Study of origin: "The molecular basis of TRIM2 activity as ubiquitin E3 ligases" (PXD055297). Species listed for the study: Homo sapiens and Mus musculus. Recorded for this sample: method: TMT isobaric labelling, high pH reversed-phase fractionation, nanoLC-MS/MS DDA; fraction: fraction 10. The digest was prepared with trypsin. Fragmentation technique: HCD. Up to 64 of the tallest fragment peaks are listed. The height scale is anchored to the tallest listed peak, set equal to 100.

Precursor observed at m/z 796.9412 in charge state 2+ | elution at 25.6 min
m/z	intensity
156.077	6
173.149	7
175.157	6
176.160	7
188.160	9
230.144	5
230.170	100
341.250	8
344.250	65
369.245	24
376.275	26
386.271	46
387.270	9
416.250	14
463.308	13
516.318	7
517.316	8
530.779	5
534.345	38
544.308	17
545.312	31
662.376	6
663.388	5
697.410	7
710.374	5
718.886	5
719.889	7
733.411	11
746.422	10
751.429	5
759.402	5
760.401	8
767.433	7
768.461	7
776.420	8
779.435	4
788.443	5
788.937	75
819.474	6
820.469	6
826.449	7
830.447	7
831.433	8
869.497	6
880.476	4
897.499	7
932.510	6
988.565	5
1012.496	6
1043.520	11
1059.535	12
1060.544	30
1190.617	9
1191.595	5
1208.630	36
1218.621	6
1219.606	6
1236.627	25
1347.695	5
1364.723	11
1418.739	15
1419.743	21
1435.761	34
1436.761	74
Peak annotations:
230.17 → cleaved tag
386.27 → b(1)
534.35 → y(3)
1060.54 → y(8)
376.28 → y(1)
1059.54 → b(7)
1043.52 → y(8)-NH3
746.42 → y(5)
517.32 → y(3)-NH3
776.42 → b(4)
516.32 → b(2)-NH3
830.45 → b(5)-NH3
662.38 → b(3)
788.44 → prec-NH3++
530.78 → y(8)++
759.40 → b(4)-NH3
Suggested sequence: (tmt)-RFENAPDSAK(tmt) (high)
Mods: a TMT 6/10/11-plex tag on the N-terminus and a TMT 6/10/11-plex tag on K10
Molecular formula: C64[13C]8H115N17[15N]2O21
Theoretical neutral mass: 1591.8724 Da
Share of listed intensity explained: 33%
Bonds covered: 7 of 9